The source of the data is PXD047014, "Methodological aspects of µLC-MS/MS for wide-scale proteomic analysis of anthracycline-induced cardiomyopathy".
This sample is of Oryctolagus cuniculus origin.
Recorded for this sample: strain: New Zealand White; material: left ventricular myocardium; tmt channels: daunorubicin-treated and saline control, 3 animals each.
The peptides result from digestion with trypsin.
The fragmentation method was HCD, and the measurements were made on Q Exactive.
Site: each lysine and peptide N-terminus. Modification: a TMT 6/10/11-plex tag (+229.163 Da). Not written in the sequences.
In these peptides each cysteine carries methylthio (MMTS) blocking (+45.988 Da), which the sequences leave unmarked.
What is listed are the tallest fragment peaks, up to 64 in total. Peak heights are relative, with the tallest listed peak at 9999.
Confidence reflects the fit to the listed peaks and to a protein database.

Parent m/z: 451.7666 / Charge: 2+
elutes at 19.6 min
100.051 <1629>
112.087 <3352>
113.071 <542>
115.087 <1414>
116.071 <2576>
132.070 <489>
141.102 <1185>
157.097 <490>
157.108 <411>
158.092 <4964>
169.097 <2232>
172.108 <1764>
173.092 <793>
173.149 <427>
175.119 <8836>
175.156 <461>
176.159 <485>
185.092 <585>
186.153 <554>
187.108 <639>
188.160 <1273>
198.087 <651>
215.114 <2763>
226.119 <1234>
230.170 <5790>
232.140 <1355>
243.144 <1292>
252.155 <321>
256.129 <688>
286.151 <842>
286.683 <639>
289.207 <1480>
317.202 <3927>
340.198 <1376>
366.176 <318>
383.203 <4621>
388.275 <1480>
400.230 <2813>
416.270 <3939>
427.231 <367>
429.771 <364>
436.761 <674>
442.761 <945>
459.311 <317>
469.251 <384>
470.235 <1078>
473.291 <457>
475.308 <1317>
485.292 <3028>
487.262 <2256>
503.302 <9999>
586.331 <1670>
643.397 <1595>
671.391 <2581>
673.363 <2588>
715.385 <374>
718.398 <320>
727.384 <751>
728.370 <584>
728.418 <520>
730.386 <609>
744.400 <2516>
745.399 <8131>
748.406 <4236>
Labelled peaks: 175.119 is y1 +R | 232.140 is y2 +G | 400.230 is y4 +PA | 487.262 is y5 +S | 586.331 is y6 +V | 317.202 is b1 +S | 416.270 is b2 +V | 503.302 is b3 +S | 671.391 is b5 +PA | 728.418 is b6 +G | 157.108 is y1-H2O | 158.092 is y1-NH3 | 215.114 is y2-NH3 | 286.151 is y3-NH3 | 383.203 is y4-NH3 | 469.251 is y5-H2O | 470.235 is y5-NH3 | 485.292 is b3-H2O | 289.207 is a1 | 388.275 is a2 | 475.308 is a3 | 643.397 is a5 | 442.761 is p-H2O^2 | 141.102 is internal PA-CO | 157.097 is internal SP-CO | 169.097 is internal PA | 185.092 is internal SP | 187.108 is internal VS | 226.119 is internal PAG | 256.129 is internal SPA | 112.087 is imm. R-NH3 | 230.170 is intact tag
Peptide candidates: {"SVSPAGR": "very strong"}
Intensity explained: 67%
Bond coverage: 5 of 6
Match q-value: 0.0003
Order taken from the database: P4-A5